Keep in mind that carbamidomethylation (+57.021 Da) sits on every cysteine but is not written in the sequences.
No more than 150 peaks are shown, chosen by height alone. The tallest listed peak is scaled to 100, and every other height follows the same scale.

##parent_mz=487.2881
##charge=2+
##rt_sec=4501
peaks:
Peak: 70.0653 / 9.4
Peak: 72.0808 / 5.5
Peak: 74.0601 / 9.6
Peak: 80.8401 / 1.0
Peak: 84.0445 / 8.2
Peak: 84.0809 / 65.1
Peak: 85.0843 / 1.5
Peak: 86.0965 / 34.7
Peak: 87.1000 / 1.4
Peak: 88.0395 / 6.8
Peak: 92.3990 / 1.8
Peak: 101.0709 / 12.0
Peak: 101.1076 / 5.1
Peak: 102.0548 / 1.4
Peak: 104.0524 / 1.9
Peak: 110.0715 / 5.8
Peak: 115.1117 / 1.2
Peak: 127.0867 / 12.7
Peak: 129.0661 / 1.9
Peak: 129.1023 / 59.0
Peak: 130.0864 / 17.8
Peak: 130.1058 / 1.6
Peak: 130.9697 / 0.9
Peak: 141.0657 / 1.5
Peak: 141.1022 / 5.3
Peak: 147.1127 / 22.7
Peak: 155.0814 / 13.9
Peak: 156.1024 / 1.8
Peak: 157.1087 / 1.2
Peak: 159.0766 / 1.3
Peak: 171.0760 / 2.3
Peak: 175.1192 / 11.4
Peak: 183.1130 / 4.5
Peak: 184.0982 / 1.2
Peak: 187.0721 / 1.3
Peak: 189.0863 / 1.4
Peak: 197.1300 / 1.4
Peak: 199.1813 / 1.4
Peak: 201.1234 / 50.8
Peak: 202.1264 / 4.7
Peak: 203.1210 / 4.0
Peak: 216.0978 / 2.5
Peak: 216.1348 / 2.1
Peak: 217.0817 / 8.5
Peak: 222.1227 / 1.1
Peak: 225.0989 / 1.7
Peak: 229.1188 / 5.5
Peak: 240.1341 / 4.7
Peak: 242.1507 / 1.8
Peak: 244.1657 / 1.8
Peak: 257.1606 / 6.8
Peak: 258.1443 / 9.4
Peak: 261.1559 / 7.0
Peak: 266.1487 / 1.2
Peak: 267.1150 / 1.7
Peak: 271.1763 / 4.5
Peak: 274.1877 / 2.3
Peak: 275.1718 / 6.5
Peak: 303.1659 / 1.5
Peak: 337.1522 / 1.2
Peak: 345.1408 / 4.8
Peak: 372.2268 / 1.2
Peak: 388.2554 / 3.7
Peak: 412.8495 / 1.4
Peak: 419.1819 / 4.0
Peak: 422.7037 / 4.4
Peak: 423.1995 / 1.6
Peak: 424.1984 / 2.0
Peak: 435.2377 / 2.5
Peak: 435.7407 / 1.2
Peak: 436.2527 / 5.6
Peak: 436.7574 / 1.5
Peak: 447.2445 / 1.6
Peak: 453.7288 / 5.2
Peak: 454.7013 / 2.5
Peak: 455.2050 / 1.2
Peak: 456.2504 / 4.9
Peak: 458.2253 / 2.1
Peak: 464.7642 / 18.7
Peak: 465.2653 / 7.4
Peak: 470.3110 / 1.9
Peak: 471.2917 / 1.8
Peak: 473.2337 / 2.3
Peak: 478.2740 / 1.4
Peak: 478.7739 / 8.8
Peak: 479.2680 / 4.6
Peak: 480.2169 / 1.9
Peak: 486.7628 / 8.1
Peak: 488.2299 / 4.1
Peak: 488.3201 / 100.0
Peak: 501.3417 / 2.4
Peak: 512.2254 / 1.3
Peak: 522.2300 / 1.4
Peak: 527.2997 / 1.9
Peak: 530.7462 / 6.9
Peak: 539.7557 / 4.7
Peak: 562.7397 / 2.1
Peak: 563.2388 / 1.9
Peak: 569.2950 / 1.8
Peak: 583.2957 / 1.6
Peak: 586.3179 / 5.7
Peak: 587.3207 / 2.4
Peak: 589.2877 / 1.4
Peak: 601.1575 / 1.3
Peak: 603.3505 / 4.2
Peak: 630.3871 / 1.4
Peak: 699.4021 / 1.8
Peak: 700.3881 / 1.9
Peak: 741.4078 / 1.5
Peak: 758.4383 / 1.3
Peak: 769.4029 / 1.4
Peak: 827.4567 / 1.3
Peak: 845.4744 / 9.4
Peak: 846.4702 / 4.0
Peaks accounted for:
| m/z | ion |
|---|---|
| 147.1127 | y1 +K |
| 275.1718 | y2 +Q |
| 388.2554 | y3 +L |
| 501.3417 | y4 +I |
| 630.3871 | y5 +E |
| 758.4383 | y6 +Q |
| 845.4744 | y7 +S |
| 216.1348 | b2 +KS |
| 473.2337 | b4 +QE |
| 586.3179 | b5 +I |
| 699.4021 | b6 +L |
| 827.4567 | b7 +Q |
| 129.1023 | y1-H2O |
| 130.0864 | y1-NH3 |
| 257.1606 | y2-H2O |
| 258.1443 | y2-NH3 |
| 741.4078 | y6-NH3 |
| 569.2950 | b5-NH3 |
| 101.1076 | a1 |
| 478.2740 | precursor-H2O++ |
| 478.7739 | precursor-NH3++ |
| 345.1408 | SQE internal |
| 458.2253 | SQEI internal |
| 84.0445 | Imm-E-H2O |
| 84.0809 | Imm-K-NH3 |
| 86.0965 | Imm-L/I |
| 101.0709 | Imm-Q |
| 102.0548 | Imm-E |
| 85.0843 | Imm-K-NH3 13C |
| 87.1000 | Imm-L/I 13C |
| 130.1058 | y1-H2O 13C |
| 587.3207 | b5 13C |
| 846.4702 | y7 13C |
Leading candidate: KSQEILQK, probability 0.99
Mods: none
Calculated monoisotopic mass: 972.5604 Da
Precursor error: +1.3 ppm
Cleavages seen: 7 of 7
Protein: S-adenosylmethionine:tRNA ribosyltransferase-isomerase (queA, O25702)
Species: Helicobacter pylori
Precursor neutral mass: 972.562 Da
Order not fixed by the main ion series: none

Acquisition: Experimental condition: organism: Helicobacter pylori. Protein digestion was performed with trypsin.